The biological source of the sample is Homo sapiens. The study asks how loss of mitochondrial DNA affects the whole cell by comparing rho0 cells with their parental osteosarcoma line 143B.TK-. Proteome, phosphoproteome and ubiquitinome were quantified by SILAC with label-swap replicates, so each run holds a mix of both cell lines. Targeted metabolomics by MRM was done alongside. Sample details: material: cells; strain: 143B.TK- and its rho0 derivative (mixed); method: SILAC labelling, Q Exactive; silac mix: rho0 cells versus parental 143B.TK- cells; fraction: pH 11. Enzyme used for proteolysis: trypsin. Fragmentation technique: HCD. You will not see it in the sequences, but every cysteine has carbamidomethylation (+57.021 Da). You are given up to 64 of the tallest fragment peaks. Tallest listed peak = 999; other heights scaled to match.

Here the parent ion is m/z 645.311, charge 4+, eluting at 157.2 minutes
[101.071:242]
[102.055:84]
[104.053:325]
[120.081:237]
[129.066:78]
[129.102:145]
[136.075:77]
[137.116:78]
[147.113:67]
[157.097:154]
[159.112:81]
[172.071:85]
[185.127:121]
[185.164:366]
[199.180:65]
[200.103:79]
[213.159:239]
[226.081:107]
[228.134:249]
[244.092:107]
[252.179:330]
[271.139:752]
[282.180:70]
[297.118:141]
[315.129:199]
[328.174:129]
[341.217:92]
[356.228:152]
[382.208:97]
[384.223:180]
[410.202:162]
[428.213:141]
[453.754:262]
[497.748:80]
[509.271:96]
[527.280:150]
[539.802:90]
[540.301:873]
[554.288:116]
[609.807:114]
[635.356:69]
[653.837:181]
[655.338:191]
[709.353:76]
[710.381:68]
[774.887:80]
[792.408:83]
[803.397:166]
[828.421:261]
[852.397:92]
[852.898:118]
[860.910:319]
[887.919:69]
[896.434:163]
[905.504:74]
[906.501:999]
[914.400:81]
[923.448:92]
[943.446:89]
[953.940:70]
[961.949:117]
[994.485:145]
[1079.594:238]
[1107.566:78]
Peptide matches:
- ENALVQMADGNQAQLAMSHLNGHK picked at isotope +1 0.90
Cleavages seen: 15 of 23 | Protein match: Polypyrimidine tract-binding protein 1 (PTBP1, P26599) | Position in protein: 401-424 | Order not fixed by the main ion series: E1-N2, N11-Q12, A13-Q14, S18-H23
Fragment assignments: imm. Q 101.071, a1 102.055, imm. M 104.053, y1-H2O 129.102, y1 147.113, b2-H2O 226.081, b2 244.092, b3-H2O 297.118, b3 315.129, internal LVQ 341.217, internal AQLA 384.223, b4-H2O 410.202, b4 428.213, y9 2+ 497.748, b5-H2O 509.271, b5 527.280, y10 2+ 554.288, y11-NH3 2+ 609.807, y12 2+ 653.837, b6 655.338, y13-NH3 2+ 709.353, y14 2+ 774.887, y7 792.408, y15 2+ 803.397, y16-NH3 2+ 852.397, y16-NH3 2+ M+1 852.898, y16 2+ 860.910, y17-NH3 2+ 887.919, y17 2+ 896.434, y8 923.448, y18 2+ 961.949, y9 994.485, y10 1107.566